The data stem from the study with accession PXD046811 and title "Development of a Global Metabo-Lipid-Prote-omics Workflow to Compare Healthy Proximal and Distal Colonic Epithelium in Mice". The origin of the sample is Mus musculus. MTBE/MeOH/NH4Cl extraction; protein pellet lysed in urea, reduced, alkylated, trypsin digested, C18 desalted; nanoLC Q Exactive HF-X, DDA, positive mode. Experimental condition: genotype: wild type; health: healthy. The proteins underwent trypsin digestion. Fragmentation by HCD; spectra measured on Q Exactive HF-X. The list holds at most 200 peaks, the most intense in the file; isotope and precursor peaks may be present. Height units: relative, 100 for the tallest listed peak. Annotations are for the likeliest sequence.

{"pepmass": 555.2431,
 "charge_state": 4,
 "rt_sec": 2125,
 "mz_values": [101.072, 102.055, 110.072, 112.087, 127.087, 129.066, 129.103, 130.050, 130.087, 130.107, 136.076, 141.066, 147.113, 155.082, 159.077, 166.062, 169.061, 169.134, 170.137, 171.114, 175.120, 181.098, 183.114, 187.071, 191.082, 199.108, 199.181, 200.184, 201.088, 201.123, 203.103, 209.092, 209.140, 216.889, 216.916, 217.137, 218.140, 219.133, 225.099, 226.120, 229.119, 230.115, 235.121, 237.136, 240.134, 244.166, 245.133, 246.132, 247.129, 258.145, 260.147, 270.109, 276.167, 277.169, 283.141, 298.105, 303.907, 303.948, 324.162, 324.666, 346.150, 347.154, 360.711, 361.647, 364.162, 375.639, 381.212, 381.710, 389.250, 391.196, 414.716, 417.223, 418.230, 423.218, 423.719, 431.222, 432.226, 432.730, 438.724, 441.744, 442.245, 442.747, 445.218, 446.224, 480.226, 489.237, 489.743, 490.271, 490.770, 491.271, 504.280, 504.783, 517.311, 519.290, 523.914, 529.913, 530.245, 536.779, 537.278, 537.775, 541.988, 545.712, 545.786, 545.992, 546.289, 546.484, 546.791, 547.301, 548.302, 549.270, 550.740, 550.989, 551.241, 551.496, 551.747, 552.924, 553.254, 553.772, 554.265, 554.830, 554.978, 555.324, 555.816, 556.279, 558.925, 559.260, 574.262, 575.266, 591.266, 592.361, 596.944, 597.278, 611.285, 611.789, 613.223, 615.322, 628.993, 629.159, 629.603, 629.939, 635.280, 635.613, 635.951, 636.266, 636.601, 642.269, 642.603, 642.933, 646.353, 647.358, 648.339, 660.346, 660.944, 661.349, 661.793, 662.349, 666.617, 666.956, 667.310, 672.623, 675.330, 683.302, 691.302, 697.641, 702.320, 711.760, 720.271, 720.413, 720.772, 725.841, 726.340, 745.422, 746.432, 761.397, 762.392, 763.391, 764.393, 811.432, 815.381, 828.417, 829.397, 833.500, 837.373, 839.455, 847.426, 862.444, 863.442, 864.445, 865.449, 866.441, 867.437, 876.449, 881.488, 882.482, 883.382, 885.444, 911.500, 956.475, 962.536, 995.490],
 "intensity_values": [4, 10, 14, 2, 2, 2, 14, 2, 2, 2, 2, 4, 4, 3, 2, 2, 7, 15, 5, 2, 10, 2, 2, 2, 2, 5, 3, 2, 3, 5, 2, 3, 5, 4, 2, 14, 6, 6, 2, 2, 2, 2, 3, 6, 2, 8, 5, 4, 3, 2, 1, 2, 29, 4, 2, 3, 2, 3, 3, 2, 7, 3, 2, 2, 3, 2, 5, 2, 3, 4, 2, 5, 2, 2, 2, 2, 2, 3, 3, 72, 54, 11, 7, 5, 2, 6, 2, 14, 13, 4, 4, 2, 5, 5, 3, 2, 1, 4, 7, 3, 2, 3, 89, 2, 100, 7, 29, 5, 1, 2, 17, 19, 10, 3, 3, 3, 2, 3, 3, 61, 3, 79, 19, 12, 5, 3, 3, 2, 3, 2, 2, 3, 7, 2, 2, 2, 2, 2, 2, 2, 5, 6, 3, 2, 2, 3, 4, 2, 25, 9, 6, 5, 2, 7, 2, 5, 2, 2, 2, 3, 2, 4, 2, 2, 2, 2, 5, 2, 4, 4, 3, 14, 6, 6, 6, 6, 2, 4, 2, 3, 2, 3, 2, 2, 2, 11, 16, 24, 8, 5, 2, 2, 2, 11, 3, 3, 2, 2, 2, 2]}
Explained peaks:
a1+ 101.07
imm E 102.06
imm H 110.07
imm R-NH3 112.09
b2-NH3+ 169.06
y1+ 175.12
y4++ 260.15
y2+ 276.17
y2+ iso1 277.17
b3-NH3+ 298.11
b7-H2O++ 375.64
y6++ 381.21
y6++ iso1 381.71
y3+ 391.20
y7++ 438.72
y4+ 519.29
y13+++ 529.91
y13+++ iso1 530.25
precursor-H2O++++ 550.74
precursor-NH3++++ 550.99
precursor-NH3++++ iso1 551.24
precursor-NH3++++ iso2 551.50
precursor-NH3++++ iso3 551.75
y14+++ 558.93
y14+++ iso1 559.26
y15+++ 596.94
y15+++ iso1 597.28
y10++ 611.29
y10++ iso1 611.79
b6-H2O+ 613.22
y16+++ 635.28
y16+++ iso1 635.61
y16+++ iso2 635.95
y5+ 648.34
b13-H2O++ 720.27
b13-H2O++ iso1 720.77
y12++ 725.84
y12++ iso1 726.34
y7+ 876.45
Sequence: QGEDNSHTQDTEDLEKDTR, near certain, 99%
Elemental formula: C86H136N28O41
Calculated monoisotopic mass: 2216.9418 Da
Share of listed intensity explained: 16%
Measured neutral mass: 2216.943 Da
Likely co-fragmented peptide: EPHVEQITR, 2+, precursor 554.79. Ions: b3+ 364.16, y3+ 389.25, y4+ 517.31, y5+ 646.35, y6+ 745.42, y7+ 882.48